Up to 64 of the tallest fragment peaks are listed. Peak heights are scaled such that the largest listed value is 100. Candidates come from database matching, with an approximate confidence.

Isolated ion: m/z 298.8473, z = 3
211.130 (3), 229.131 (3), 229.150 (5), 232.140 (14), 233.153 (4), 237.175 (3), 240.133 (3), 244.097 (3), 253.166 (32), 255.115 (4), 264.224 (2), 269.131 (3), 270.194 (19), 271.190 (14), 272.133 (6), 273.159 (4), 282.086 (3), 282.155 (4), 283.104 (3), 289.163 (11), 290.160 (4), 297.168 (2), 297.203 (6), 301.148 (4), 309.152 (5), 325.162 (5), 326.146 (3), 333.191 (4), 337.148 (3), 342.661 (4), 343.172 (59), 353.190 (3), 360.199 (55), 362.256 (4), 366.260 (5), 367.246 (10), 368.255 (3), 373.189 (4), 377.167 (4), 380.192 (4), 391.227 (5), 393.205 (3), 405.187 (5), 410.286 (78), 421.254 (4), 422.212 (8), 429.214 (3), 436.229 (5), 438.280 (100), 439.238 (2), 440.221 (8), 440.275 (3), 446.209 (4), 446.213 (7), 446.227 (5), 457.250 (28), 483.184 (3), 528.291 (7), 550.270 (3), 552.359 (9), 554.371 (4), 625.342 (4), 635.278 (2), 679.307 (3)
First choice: LRPAPQGR [0.99]
Calculated mass: 893.5195 Da
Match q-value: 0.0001
Residues the ladder does not order: G7-R8
Fragment matches: 211.130 b4-NH3²⁺ | 229.131 y4²⁺ | 232.140 y2 | 253.166 b2-NH3 | 270.194 b2 | 343.172 y3-NH3 | 360.199 y3 | 367.246 b3 | 391.227 y7²⁺ | 410.286 a4 | 421.254 b4-NH3 | 438.280 b4 | 440.221 y4-NH3 | 457.250 y4 | 528.291 y5 | 625.342 y6

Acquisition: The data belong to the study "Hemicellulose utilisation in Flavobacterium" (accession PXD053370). Species of origin: Flavobacterium sp. F52. Sample conditions: strain: DSM2064 (UW101); material: whole cells; medium: minimal A medium with xyloglucan. Enzyme: trypsin. Which instrument? Orbitrap Fusion.